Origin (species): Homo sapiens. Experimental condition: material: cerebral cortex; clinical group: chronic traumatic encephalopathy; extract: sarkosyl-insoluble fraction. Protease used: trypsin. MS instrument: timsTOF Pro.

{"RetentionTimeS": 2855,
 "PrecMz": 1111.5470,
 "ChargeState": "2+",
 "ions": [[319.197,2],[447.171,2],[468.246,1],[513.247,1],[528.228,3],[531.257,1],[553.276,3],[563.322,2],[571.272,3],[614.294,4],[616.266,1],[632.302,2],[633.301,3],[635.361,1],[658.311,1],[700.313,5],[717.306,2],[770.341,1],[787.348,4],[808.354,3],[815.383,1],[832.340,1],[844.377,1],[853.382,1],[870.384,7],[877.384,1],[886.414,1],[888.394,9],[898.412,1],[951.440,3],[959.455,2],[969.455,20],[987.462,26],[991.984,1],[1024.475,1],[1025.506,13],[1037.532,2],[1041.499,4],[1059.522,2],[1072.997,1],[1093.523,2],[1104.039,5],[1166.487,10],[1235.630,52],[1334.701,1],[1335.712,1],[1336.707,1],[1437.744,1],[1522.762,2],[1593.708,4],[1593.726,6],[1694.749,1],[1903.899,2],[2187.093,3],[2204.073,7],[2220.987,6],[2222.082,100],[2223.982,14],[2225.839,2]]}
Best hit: ATPATEESTVPTTQSSAMLATK, probability 90%
Modifications: none
Molecular formula: C92H156N24O37S
Precursor mass error: +0.5 ppm
Share of listed intensity explained: 70%
Cleavages seen: 9 of 21
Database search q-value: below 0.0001
Source protein: CaM kinase-like vesicle-associated protein (CAMKV, Q8NCB2)
Species: Homo sapiens
Measured neutral mass: 2221.079 Da
Matched peaks: prec 2222.082 | y12 1235.630 | b10 987.462 | b10-H2O 969.455 | y20(2+) 1025.506 | b9 888.394 | b9-H2O 870.384 | b7 700.313 | b8 787.348 | b6 571.272 | int(PATEE) 528.228 | y5 563.322 | y15 1522.762 | b19 1903.899 | y3 319.197 | y10 1037.532 | int(TEES) 447.171 | y13 M+2 1336.707 | y13 M+1 1335.712 | y13 1334.701